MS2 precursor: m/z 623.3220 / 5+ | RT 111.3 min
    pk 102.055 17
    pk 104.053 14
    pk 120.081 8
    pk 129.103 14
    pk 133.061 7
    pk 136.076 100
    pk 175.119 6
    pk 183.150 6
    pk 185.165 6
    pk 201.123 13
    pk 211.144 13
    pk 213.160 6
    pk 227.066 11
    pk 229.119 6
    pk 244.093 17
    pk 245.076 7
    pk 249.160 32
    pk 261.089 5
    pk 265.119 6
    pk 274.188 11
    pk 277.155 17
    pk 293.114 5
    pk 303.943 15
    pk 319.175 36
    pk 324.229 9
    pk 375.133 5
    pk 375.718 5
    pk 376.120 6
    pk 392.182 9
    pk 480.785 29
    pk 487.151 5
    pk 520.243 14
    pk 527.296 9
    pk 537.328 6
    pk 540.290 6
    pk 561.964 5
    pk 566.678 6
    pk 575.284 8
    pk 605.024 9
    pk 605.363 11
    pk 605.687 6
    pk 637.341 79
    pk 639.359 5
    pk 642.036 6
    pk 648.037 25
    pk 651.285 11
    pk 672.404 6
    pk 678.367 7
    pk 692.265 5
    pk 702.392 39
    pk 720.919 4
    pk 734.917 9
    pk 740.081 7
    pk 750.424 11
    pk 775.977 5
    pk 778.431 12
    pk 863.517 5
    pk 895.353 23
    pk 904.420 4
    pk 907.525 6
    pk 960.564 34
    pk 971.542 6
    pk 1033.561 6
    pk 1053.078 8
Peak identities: imm Y = 136.076, y5 = 637.341, y17³⁺ = 702.392, y5²⁺ = 319.175, y8 = 960.564, a2 = 249.160, y8²⁺ = 480.785, y16³⁺ = 648.037, b7 = 895.353, imm E = 102.055, internal DQ = 244.093, b2 = 277.155, imm M = 104.053, b4 = 520.243, internal LD-CO = 201.123, internal LP = 211.144, y19³⁺ = 778.431, y6 = 750.424, y2 = 274.188, y15³⁺ 13C = 605.363, b5 = 651.285, internal ED-H2O = 227.066, y15³⁺ = 605.024, b3 = 392.182, internal LPL = 324.229, y17²⁺ = 1053.078, imm F = 120.081, internal ED = 245.076, y18³⁺ = 740.081, y4 = 540.290, y16²⁺ = 971.542, internal IV-CO = 185.165, y14³⁺ = 566.678, internal YE-CO = 265.119, y1 = 175.119, internal IV = 213.160, internal LD = 229.119, internal LP-CO = 183.150, internal MED = 376.120, y9²⁺ = 537.328, y6²⁺ = 375.718, y13²⁺ = 775.977, internal DQM = 375.133, y7 = 863.517, internal YE = 293.114, internal ME = 261.089
Top hit: YLDQMEDLYEDFHIVKLPLLPHEVR (near certain)
Modified residues: none
Formula: C144H218N34O41S
Cleavages seen: 19 of 24
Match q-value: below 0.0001
Protein's organism: Mus musculus
Neutral mass: 3111.574 Da

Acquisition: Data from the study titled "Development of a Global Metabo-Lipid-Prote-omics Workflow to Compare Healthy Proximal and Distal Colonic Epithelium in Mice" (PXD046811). The sample analysed here came from Mus musculus. Sample details: genotype: wild type; health: healthy. Protease used: trypsin. Mass spectrometer: Q Exactive HF-X. Fragmentation method: HCD.